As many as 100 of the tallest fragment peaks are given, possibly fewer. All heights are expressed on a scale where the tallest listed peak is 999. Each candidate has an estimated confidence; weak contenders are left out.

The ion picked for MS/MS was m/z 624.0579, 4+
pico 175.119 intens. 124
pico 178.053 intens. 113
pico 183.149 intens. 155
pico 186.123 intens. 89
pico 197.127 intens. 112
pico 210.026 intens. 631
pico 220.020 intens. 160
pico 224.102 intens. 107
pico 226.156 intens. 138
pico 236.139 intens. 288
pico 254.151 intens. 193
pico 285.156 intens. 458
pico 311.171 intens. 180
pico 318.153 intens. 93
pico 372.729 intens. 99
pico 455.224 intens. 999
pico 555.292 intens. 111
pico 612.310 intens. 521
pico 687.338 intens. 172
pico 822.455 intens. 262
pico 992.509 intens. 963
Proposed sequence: GPVGPSGPP[Oxidation]GKDGTSGHP[Oxidation]GPIGP[Oxidation]P[Oxidation]GPR 30% or other 70%
Measured neutral mass: 2492.202 Da
Assigned peaks:
175.119: y1 +R
555.292: y5
612.310: y6 +G
822.455: y8 +PI
992.509: y10 +P[Oxidation]G
254.151: b3 +GPV
311.171: b4 +G
236.139: b3-H2O
226.156: a3
186.123: GK internal
197.127: PV internal

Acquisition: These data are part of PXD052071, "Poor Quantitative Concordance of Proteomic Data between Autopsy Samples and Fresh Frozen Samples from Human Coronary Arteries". Taxonomy: Homo sapiens. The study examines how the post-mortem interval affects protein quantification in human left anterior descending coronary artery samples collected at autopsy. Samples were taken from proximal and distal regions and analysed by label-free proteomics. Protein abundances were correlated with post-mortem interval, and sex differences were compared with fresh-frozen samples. The sample: material: left anterior descending coronary artery, distal segment. Protease used: trypsin. Spectra from Q Exactive HF, fragmentation method HCD.